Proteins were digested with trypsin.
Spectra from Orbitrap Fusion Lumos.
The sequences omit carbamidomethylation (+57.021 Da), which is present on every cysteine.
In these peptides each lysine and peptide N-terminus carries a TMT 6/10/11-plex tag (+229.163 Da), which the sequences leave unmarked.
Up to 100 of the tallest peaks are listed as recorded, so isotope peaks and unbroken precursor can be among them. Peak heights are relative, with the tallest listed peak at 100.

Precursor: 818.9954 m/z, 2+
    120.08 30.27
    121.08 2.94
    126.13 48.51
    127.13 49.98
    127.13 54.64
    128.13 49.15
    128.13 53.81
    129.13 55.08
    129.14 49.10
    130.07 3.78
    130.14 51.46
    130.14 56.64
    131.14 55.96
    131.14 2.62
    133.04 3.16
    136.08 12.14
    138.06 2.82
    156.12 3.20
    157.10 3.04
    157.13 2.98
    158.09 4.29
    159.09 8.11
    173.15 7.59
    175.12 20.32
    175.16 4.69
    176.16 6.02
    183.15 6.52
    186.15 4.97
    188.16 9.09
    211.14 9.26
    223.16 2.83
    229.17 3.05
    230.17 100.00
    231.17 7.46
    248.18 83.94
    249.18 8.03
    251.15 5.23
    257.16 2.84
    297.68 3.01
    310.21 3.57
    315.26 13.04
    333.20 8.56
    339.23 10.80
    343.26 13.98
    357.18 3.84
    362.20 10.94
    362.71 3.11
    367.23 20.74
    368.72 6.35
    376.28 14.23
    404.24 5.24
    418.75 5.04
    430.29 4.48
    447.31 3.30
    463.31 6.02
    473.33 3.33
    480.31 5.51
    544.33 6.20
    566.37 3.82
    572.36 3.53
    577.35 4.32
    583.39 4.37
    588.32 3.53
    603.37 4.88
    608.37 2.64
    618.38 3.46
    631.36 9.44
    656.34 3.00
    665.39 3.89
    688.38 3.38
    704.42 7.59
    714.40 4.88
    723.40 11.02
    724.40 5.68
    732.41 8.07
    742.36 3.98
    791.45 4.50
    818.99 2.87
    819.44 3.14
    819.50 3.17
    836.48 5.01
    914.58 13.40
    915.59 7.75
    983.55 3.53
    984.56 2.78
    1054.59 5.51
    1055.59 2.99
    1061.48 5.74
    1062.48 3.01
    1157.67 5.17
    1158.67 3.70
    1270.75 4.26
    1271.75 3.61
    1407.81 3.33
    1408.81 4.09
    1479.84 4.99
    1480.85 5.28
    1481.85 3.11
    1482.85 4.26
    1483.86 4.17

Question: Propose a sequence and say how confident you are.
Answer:
1. HLQDLFAPLVVR (99%)

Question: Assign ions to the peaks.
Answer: imm(F) = 120.08, imm(F) 13C = 121.08, reporter ion = 126.13, reporter ion = 127.13, reporter ion = 127.13, reporter ion = 128.13, reporter ion = 128.13, reporter ion = 129.13, reporter ion = 129.14, reporter ion = 130.14, reporter ion = 130.14, reporter ion = 131.14, reporter ion = 131.14, y1-NH3 = 158.09, y1 = 175.12, cleaved tag = 230.17, cleaved tag 13C = 231.17, y2-NH3 = 257.16, internal-PLV = 310.21, a1 = 339.23, internal-LQD = 357.18, b1 = 367.23, b2 = 480.31, y5-NH3 = 566.37, y5 = 583.39, b3 = 608.37, b4 = 723.40, b4 13C = 724.40, precursor^2+ = 818.99, precursor^2+ 13C = 819.50, b5 = 836.48, y8 = 914.58, y8 13C = 915.59, b6 = 983.55, b6 13C = 984.56, b7 = 1054.59, b7 13C = 1055.59, y10 = 1157.67, y10 13C = 1158.67, y11 = 1270.75, y11 13C = 1271.75